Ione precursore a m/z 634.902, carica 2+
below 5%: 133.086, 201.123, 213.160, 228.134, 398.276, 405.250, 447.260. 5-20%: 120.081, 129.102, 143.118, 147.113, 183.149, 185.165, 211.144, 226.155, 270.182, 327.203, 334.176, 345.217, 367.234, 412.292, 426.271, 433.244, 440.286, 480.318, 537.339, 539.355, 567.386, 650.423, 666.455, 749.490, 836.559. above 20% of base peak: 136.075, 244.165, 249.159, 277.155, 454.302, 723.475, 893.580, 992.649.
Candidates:
1) YLVGLGVIPIPK, firm, 99%
PTMs: none; Chemical formula: C63H105N13O14; Calculated mass: 1267.7904 Da; Intensity explained: 87%; Cleavages seen: 9 of 11; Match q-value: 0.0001; Protein match: RH46018p (Ar2, Q8SXE8); Species: Drosophila melanogaster; Stretches of unproven order: Y1-L2, P9-I10
Fragment assignments: [(147.11, "y1+"), (244.17, "y2+"), (454.30, "y4+"), (567.39, "y5+"), (666.46, "y6+"), (723.48, "y7+"), (836.56, "y8+"), (893.58, "y9+"), (992.65, "y10+"), (277.16, "b2+"), (433.24, "b4+"), (129.10, "y1-H2O+"), (226.16, "y2-H2O+"), (249.16, "a2+"), (405.25, "a4+"), (183.15, "internal IP-CO"), (185.17, "internal LV-CO"), (211.14, "internal IP"), (213.16, "internal LV"), (228.13, "internal GLG"), (270.18, "internal LVG"), (327.20, "internal VGLG"), (367.23, "internal GVIP"), (136.08, "immonium Y")]

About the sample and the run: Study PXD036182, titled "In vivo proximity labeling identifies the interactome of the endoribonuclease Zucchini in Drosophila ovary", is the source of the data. The sample is from Drosophila melanogaster. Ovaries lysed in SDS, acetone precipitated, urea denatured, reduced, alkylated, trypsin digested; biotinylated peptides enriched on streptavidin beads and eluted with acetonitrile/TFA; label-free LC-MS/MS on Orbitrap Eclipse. Recorded for this sample: material: ovary; genotype: transgenic Zucchini-TurboID; treatment: bait: Zucchini-TurboID; extract: streptavidin-enriched biotinylated peptides. Protease for the digest: trypsin. Precursors were fragmented using HCD; instrument: Orbitrap Eclipse.